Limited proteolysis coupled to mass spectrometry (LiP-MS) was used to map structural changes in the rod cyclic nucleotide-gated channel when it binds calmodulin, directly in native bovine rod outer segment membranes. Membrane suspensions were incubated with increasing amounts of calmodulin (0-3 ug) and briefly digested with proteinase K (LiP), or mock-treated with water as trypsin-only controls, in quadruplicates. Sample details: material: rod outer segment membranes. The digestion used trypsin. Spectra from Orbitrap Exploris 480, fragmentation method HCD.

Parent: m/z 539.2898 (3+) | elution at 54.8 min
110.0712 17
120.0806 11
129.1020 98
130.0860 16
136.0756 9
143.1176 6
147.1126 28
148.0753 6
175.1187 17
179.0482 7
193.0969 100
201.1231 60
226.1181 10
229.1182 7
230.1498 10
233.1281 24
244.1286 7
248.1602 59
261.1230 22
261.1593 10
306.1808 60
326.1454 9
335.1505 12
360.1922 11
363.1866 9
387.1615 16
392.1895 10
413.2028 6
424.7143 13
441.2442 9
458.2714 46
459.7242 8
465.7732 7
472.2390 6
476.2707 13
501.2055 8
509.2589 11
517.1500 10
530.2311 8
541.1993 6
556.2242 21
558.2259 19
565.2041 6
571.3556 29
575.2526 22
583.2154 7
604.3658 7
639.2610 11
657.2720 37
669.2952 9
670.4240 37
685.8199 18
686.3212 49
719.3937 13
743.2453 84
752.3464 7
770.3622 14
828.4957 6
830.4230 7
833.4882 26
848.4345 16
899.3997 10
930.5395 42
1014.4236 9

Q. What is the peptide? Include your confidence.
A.
  RDDNGKPYVLPSVR (secure, 99%)

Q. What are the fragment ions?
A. immonium Y 136.0756, y1+ 175.1187, b6-NH3++ 335.1505, int PYV 360.1922, b3+ 387.1615, b7++ 392.1895, y4-NH3+ 441.2442, y4+ 458.2714, y8++ 465.7732, b4+ 501.2055, a5+ 530.2311, b5-NH3+ 541.1993, b5+ 558.2259, y5+ 571.3556, b6-NH3+ 669.2952, y6+ 670.4240, b6+ 686.3212, y7+ 833.4882, y8+ 930.5395

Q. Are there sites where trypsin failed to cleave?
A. The chain stayed uncut after R1, which makes 1.

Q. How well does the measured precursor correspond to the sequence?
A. Using the theoretical m/z of 539.2899, one obtains an error of -0.1 ppm.

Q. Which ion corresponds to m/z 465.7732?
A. What appears at m/z 465.7732 is y8++, namely the last 8 residues (PYVLPSVR), charge 2+.